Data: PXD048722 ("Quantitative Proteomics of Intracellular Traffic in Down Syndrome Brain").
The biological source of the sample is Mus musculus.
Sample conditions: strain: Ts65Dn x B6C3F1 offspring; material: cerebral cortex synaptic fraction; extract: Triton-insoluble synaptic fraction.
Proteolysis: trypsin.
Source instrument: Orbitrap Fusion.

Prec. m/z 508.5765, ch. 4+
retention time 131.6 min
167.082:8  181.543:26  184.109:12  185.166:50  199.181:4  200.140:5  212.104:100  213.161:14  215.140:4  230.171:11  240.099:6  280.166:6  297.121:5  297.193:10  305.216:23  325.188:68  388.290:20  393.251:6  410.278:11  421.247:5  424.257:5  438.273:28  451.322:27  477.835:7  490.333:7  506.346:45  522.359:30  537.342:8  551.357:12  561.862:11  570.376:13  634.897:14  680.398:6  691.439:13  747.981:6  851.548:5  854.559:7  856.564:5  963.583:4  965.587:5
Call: IVPNILLEQGK(tmtpro)AK(tmtpro) [0.99]
Modifications: a TMTpro tag on K11 and a TMTpro tag on K13 | Precursor error: +1.0 ppm | Cleavages seen: 10 of 12 | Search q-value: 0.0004 | Source protein: Citrate synthase, mitochondrial (Cs, Q9CZU6) | Position in protein: 383-395 | Precursor neutral mass: 2030.277 Da
Assigned peaks:
167.082:8 [unassigned]  181.543:26 [unassigned]  184.109:12 [unassigned]  185.166:50 [a2]  199.181:4 [unassigned]  200.140:5 [unassigned]  212.104:100 [unassigned]  213.161:14 [b2]  215.140:4 [unassigned]  230.171:11 [unassigned]  240.099:6 [unassigned]  280.166:6 [unassigned]  297.121:5 [unassigned]  297.193:10 [unassigned]  305.216:23 [whole tag]  325.188:68 [internal PNI]  388.290:20 [unassigned]  393.251:6 [unassigned]  410.278:11 [unassigned]  421.247:5 [unassigned]  424.257:5 [b4]  438.273:28 [internal PNIL]  451.322:27 [y1]  477.835:7 [y3++]  490.333:7 [unassigned]  506.346:45 [y4++]  522.359:30 [y2]  537.342:8 [b5]  551.357:12 [internal PNILL]  561.862:11 [y5-NH3++]  570.376:13 [y5++]  634.897:14 [y6++]  680.398:6 [internal PNILLE]  691.439:13 [y7++]  747.981:6 [y8++]  851.548:5 [unassigned]  854.559:7 [unassigned]  856.564:5 [unassigned]  963.583:4 [unassigned]  965.587:5 [unassigned]